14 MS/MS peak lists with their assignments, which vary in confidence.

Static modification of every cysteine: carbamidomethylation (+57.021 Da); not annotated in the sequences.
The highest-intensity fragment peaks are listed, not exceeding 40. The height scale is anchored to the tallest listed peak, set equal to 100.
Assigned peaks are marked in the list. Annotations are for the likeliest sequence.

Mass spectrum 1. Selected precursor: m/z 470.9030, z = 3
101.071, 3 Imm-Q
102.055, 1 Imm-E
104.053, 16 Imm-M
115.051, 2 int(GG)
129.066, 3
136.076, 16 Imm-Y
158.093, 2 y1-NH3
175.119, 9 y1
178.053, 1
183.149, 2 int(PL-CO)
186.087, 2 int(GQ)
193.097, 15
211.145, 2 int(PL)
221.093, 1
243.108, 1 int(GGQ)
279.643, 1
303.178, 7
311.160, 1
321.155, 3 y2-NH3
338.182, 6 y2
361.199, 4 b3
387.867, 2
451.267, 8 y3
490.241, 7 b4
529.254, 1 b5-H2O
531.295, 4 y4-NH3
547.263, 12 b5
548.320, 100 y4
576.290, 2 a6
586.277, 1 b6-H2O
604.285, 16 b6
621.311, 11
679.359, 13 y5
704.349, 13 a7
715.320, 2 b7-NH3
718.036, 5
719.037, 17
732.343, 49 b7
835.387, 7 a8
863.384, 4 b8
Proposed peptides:
1) RGFEGGQMPLYR 99%
Intensity explained: 83%
Cleavages seen: 9 of 11
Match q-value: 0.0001
Precursor neutral mass: 1409.687 Da

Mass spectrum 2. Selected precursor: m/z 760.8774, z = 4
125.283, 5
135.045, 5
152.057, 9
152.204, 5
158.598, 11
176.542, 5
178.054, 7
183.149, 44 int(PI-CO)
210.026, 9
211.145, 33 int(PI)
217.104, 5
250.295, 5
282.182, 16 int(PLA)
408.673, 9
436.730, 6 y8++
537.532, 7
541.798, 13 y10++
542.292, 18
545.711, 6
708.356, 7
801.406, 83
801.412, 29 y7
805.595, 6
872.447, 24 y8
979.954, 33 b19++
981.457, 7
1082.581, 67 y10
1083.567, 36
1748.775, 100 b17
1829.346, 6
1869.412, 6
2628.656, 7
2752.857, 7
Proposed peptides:
1) AGFSKIHLDASMSCAGDPIPLAPETVAER 60%
Precursor neutral mass: 3039.480 Da

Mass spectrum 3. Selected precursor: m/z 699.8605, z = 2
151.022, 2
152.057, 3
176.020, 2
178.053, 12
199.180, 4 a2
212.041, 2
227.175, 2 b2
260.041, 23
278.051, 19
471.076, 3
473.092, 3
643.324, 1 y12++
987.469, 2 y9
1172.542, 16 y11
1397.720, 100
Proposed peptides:
1) LIGQGDDPWGGKR 90%
Intensity explained: 13%
Cleavages seen: 3 of 12
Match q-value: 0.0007
Precursor neutral mass: 1397.706 Da

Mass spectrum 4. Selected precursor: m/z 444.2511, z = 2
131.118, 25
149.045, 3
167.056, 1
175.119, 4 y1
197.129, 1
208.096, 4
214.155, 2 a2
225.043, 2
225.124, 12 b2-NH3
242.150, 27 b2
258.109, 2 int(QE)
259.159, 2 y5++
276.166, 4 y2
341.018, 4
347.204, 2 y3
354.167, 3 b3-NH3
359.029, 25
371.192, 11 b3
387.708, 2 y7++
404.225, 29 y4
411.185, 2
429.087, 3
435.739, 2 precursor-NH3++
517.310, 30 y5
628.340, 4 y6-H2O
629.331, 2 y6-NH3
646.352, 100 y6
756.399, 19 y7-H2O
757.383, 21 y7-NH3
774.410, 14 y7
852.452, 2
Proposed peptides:
1) LQELGATR 99%
Intensity explained: 80%
Cleavages seen: 7 of 7
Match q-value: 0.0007
Precursor neutral mass: 886.488 Da

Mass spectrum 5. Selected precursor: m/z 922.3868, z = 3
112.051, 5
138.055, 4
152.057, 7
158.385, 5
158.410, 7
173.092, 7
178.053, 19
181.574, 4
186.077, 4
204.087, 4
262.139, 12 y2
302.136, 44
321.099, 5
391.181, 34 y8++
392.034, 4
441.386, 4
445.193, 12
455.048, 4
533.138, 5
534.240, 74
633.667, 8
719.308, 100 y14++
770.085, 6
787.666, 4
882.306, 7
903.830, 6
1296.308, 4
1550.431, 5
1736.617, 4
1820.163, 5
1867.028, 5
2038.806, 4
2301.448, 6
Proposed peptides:
1) LYGDDGDDYISGGQGDDQLFGGSGNDK 60%
Precursor neutral mass: 2764.139 Da

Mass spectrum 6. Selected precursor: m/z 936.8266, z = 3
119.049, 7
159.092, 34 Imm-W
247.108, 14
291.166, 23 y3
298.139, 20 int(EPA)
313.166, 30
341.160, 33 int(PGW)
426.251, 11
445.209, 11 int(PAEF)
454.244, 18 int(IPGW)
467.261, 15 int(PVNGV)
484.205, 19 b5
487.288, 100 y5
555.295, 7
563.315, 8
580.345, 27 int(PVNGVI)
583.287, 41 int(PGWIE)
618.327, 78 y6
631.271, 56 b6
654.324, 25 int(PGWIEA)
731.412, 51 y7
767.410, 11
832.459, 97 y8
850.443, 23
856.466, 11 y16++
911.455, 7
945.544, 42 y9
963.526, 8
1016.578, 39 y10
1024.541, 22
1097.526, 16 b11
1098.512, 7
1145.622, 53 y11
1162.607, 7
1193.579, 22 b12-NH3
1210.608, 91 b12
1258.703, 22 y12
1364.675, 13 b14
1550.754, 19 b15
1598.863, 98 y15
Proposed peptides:
1) GEPAEFPVNGVIPGWIEALTLMPVGSK 99%
Intensity explained: 87%
Cleavages seen: 14 of 26
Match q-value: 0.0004
Precursor neutral mass: 2807.458 Da

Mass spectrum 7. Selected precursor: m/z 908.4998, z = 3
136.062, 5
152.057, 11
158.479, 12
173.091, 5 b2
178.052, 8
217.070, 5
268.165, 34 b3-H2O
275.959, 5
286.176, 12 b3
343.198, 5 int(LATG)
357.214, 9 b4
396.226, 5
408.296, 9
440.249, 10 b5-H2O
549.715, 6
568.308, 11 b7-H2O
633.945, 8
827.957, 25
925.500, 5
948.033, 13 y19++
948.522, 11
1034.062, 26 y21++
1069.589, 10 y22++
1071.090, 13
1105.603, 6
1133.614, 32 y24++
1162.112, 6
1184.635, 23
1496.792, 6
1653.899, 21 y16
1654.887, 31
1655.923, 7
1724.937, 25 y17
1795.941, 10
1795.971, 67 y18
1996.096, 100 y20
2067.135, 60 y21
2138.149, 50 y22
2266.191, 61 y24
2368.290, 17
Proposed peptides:
1) ATLATGAAATVAAPVFSLANSGGPRPQVK 90%
Intensity explained: 70%
Cleavages seen: 11 of 28
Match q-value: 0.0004
Precursor neutral mass: 2722.478 Da

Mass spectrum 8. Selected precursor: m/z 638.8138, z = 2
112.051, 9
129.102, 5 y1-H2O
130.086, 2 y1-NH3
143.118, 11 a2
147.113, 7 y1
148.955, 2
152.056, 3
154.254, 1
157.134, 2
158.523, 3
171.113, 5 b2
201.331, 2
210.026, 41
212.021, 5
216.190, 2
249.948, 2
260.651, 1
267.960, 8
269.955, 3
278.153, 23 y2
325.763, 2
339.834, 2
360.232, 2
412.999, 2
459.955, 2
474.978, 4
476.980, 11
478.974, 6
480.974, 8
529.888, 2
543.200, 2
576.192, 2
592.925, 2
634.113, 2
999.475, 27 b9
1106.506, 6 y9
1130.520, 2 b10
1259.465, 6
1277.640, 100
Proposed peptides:
1) AVLEERADDMK 90%
Intensity explained: 27%
Cleavages seen: 3 of 10
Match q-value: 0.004
Precursor neutral mass: 1275.613 Da

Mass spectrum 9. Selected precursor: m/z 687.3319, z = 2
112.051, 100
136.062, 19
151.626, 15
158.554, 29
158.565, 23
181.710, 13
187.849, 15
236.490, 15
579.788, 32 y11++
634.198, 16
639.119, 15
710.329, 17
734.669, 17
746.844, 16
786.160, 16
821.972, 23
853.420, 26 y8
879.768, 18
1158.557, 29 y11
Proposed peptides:
1) SQTGFGVEQGRAH 60%
Precursor neutral mass: 1372.649 Da

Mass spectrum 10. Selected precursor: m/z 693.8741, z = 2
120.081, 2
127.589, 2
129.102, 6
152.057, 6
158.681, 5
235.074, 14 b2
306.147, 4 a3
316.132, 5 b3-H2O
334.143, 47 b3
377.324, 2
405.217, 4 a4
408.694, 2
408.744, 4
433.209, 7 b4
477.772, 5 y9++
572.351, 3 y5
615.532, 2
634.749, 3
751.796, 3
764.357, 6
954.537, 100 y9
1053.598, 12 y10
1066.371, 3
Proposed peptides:
1) M(ox)SVVPVADVLQGR 90%
Intensity explained: 81%
Cleavages seen: 4 of 12
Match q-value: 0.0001
Precursor neutral mass: 1385.734 Da

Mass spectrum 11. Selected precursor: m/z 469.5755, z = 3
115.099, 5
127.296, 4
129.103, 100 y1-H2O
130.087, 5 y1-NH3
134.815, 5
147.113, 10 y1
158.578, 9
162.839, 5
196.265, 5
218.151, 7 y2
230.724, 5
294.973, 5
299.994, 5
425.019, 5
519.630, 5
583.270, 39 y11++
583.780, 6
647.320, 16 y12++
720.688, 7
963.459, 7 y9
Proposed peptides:
1) LKAMGEMKNGEAK 90%
Intensity explained: 73%
Cleavages seen: 5 of 12
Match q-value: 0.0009
Precursor neutral mass: 1405.705 Da

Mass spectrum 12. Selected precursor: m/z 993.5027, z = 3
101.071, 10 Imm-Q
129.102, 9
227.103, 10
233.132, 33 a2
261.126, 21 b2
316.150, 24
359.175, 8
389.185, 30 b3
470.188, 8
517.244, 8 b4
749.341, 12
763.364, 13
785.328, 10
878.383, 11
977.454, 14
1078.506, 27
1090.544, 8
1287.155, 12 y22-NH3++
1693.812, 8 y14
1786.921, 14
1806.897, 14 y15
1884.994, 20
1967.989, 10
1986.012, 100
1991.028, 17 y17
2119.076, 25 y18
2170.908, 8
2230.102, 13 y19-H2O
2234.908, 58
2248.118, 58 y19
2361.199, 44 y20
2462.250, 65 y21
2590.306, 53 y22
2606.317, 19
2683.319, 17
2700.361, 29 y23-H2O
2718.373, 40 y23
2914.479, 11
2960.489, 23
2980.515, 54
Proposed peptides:
1) M(ox)LQQTIEQALLEQGRITEKTNQNFE 90%
Intensity explained: 50%
Cleavages seen: 9 of 24
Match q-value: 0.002
Precursor neutral mass: 2977.486 Da

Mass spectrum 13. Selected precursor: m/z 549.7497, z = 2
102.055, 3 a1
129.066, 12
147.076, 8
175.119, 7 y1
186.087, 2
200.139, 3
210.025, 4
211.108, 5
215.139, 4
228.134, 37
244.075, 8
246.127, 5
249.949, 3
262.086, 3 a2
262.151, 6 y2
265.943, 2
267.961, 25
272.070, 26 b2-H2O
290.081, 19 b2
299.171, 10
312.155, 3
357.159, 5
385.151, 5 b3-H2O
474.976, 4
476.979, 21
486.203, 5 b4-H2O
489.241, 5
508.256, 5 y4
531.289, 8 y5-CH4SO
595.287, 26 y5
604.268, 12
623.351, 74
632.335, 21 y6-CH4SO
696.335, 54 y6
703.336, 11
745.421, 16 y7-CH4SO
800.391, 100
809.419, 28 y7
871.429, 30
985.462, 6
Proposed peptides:
1) ECITSM(ox)VSR 99%
Intensity explained: 37%
Cleavages seen: 6 of 8
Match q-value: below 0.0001
Precursor neutral mass: 1097.485 Da

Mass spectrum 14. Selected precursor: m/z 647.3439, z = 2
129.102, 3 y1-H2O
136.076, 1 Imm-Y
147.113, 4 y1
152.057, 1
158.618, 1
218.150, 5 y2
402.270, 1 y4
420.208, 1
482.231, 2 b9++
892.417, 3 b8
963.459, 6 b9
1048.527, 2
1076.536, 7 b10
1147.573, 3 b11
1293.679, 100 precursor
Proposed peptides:
1) YRLGETGDAIAK 90%
Intensity explained: 96%
Cleavages seen: 4 of 11
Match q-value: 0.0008
Precursor neutral mass: 1292.673 Da

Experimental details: In terms of species, the sample is from Escherichia coli. Proteins were subjected to digestion with trypsin. Measurements were performed with Q Exactive Plus as the instrument. The peak lists were processed by MaxQuant, which moves fragments of known charge to their 1+ m/z.